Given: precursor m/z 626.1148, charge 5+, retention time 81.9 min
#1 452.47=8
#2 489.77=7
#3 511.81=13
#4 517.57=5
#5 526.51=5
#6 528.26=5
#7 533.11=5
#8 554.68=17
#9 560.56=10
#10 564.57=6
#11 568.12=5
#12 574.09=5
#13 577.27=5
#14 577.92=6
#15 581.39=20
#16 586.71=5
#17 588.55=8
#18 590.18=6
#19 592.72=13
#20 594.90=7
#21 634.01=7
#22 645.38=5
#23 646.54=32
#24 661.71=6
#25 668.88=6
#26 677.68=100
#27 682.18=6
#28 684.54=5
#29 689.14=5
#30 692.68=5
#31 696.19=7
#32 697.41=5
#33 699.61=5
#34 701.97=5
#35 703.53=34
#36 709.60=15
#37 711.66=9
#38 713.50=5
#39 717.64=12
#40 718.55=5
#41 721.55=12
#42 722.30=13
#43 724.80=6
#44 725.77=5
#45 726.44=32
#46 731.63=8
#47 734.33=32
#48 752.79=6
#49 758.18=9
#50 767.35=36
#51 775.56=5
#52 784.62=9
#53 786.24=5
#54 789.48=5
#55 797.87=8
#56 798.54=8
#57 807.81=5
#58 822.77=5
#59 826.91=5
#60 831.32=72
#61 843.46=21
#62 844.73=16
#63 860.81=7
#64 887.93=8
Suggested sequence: DQYLHRFPAYLQQLSM(ox)ESNGKAITRSG
Conf.: highly likely
Other contenders: none in contention
Chemical formula: C136H212N40O43S
Theoretical neutral mass: 3125.5353 Da
Matched intensity: 37%
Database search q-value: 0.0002
Source protein: Glucose-6-phosphate isomerase (pgi1, P78917)
Residues: 347-373
Residues whose order the peaks leave open: D1-Y10, L11-Q12, S15-M16, E17-N19, G20-G27
Annotated peaks: 677.68 (y13++); 831.32 (b13++); 767.35 (b12++); 646.54 (b10++); 734.33 (y14++); 560.56 (y11++); 789.48 (y8+)

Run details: The sample was taken from Schizosaccharomyces pombe OY26. Recorded for this sample: strain: oy26; material: whole cell lysate; extract: in-gel digest with AspN. The digestion used Asp-N. Instrument: LTQ Orbitrap Elite (fragmentation by CID). Fragment tolerance: 0.5 m/z.